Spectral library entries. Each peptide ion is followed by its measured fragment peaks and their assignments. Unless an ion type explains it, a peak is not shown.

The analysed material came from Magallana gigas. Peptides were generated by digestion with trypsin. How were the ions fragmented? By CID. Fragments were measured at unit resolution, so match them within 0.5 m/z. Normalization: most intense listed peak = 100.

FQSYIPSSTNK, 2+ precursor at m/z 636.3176
996.5 (100.0%) (y9)
627.6 (94.0%) (prec-H2O²⁺)
615.4 (30.7%) (y6-H2O)
997.6 (27.7%) (y9 M+1)
276.2 (26.2%) (b2)
746.4 (21.7%) (y7)
909.5 (20.0%) (y8)
616.4 (14.9%) (y6-H2O M+1)
621.4 (12.7%) (b5-H2O)
978.6 (12.6%) (y9-H2O)
536.1 (12.5%) (y5)
259.1 (11.2%) (b2-NH3)
508.3 (9.9%) (b4-H2O)
910.6 (7.3%) (y8 M+1)
363.3 (6.5%) (b3)
526.2 (4.4%) (b4)
261.2 (3.6%) (y2)
747.6 (3.2%) (y7 M+1)
518.3 (3.1%) (y5-H2O)
Probability correct: 0.99

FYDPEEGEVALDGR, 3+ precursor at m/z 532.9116
460.3 (100.0%) (y4)
569.2 (90.2%) (b10²⁺)
967.3 (70.1%) (b8)
347.2 (63.2%) (y3)
232.2 (56.0%) (y2)
625.8 (44.6%) (b11²⁺)
523.3 (34.6%) (b4)
712.1 (29.0%) (b13²⁺)
1066.4 (26.8%) (b9)
514.3 (25.0%) (y5-NH3)
484.2 (17.3%) (b8²⁺)
781.3 (12.8%) (b6)
315.7 (12.2%) (y6²⁺)
643.9 (7.2%) (y12²⁺)
426.2 (6.3%) (b3)
175.2 (5.2%) (y1)
949.4 (4.4%) (b8-H2O)
652.4 (4.3%) (b5)
329.2 (4.1%) (y3-H2O)
Probability correct: 0.99

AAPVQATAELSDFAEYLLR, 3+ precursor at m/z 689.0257
889.6 (100.0%) (b17²⁺)
833.1 (56.0%) (b16²⁺)
288.2 (38.1%) (y2)
764.5 (32.6%) (y6)
564.5 (26.7%) (y4)
946.4 (26.4%) (b18²⁺)
751.3 (23.1%) (b15²⁺)
962.4 (22.3%) (y17²⁺)
401.4 (18.7%) (y3)
651.4 (18.3%) (b13²⁺)
538.4 (15.0%) (b6)
839.5 (11.7%) (b9)
952.5 (9.9%) (b10)
1154.6 (9.4%) (b12)
864.2 (9.2%) (y15²⁺)
675.4 (8.9%) (y5-H2O)
614.0 (6.8%) (y10²⁺)
710.4 (6.7%) (b8)
467.4 (5.2%) (b5)
1155.5 (5.2%) (b12 M+1)
840.4 (5.0%) (b9 M+1)
Probability correct: 0.99

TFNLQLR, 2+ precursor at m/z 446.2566
643.5 (100.0%) (y5)
221.2 (37.2%) (a2)
437.1 (23.7%) (prec-H2O²⁺)
249.1 (23.3%) (b2)
529.5 (12.2%) (y4)
416.4 (11.0%) (y3)
644.5 (8.2%) (y5 M+1)
175.2 (7.5%) (y1)
288.3 (7.1%) (y2)
476.3 (4.0%) (b4)
363.2 (3.0%) (b3)
395.9 (2.7%) (y6²⁺)
604.2 (2.6%) (b5)
717.3 (2.4%) (b6)
417.5 (1.9%) (y3 M+1)
364.3 (1.0%) (b3 M+1)
Probability correct: 0.99

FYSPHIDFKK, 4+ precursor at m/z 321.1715
211.8 (100.0%) (y3²⁺)
430.8 (29.5%) (b7²⁺)
421.9 (13.7%) (b7-H2O²⁺ or y3)
379.1 (8.7%) (y9³⁺ or b9³⁺)
311.1 (8.4%) (b2)
283.2 (7.5%) (a2)
443.0 (3.2%) (y7²⁺)
129.1 (2.9%) (y1-H2O)
147.0 (2.7%) (y1)
398.1 (1.1%) (b3)
Probability correct: 0.99